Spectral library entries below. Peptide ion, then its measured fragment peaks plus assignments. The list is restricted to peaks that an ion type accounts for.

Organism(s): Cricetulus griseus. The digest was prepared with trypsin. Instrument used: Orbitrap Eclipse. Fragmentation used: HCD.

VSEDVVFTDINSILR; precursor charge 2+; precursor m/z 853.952
[159.112, 5] <a2+>
[169.097, 4] <b2-H2O+>
[175.119, 6] <y1+>
[187.106, 13] <b2+>
[199.070, 3] <internal-SE-H2O>
[199.144, 4] <internal-VV>
[215.103, 4] <internal-DV>
[217.082, 5] <internal-SE>
[245.077, 3] <internal-ED>
[288.202, 4] <y2+>
[298.141, 6] <b3-H2O+>
[314.171, 7] <internal-DVV>
[332.108, 22] <internal-SED>
[344.144, 5] <internal-EDV>
[403.183, 8] <a4+>
[413.165, 9] <b4-H2O+>
[431.176, 42] <b4+>
[443.209, 3] <internal-EDVV>
[488.316, 4] <y4+>
[502.249, 16] <a5+>
[512.231, 11] <b5-H2O+>
[530.243, 27] <b5+>
[602.363, 7] <y5+>
[629.312, 3] <b6+>
[715.444, 16] <y6+>
[830.474, 17] <y7+>
[931.517, 42] <y8+>
[1078.585, 100] <y9+>
[1177.654, 78] <y10+>
[1276.727, 12] <y11+>
[1391.751, 11] <y12+>
[1520.786, 4] <y13+>
P(correct): 0.99

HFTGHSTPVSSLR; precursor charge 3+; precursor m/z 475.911
[175.118, 33] <y1+>
[285.134, 14] <b2+>
[290.635, 38] <b5++>
[325.144, 30] <b6-H2O++>
[329.697, 30] <y6++>
[334.150, 26] <b6++>
[375.668, 26] <b7-H2O++>
[443.204, 17] <b4+>
[462.267, 29] <y4+>
[561.336, 16] <y5+>
[658.385, 100] <y6+>
[846.470, 15] <y8+>
P(correct): 0.99

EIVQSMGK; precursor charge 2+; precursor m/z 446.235
[101.071, 33] <Q immonium>
[102.055, 34] <a1+>
[129.102, 94] <y1-H2O+>
[130.085, 26] <y1-NH3+>
[147.112, 83] <y1+>
[204.134, 42] <y2+>
[215.137, 92] <a2+>
[243.134, 24] <b2+>
[422.206, 77] <y4+>
[533.241, 47] <y5-NH3+>
[550.263, 51] <y5+>
[649.333, 100] <y6+>
P(correct): 0.90

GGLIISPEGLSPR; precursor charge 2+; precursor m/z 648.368
[175.119, 7] <y1+>
[199.179, 22] <internal-LI-CO>
[200.139, 8] <a3+>
[201.123, 9] <internal-IS>
[227.175, 21] <internal-LI>
[228.133, 56] <b3+>
[313.222, 24] <a4+>
[341.217, 40] <b4+>
[378.206, 11] <y7++>
[529.305, 9] <y5+>
[641.332, 10] <y6-NH3+>
[755.404, 66] <y7+>
[842.432, 100] <y8+>
[955.518, 84] <y9+>
[1068.615, 19] <y10+>
P(correct): 0.99

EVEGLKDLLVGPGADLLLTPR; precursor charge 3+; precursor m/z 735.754
[155.082, 23] <internal-GP>
[201.123, 41] <a2+>
[211.107, 13] <b2-H2O+>
[212.103, 20] <internal-GPG>
[229.118, 24] <b2+>
[255.145, 23] <y2-NH3+>
[272.170, 36] <y2+>
[341.145, 38] <internal-PGAD>
[373.218, 56] <y3+>
[486.304, 69] <y4+>
[526.807, 100] <y10++>
[555.317, 44] <y11++>
[599.387, 73] <y5+>
[712.467, 63] <y6+>
[827.494, 69] <y7+>
[884.468, 33] <b8+>
[898.535, 31] <y8+>
[955.556, 54] <y9+>
[997.552, 49] <b9+>
[1052.607, 64] <y10+>
[1078.603, 20] <b10-H2O+>
[1096.616, 37] <b10+>
[1109.631, 83] <y11+>
[1153.642, 25] <b11+>
P(correct): 0.99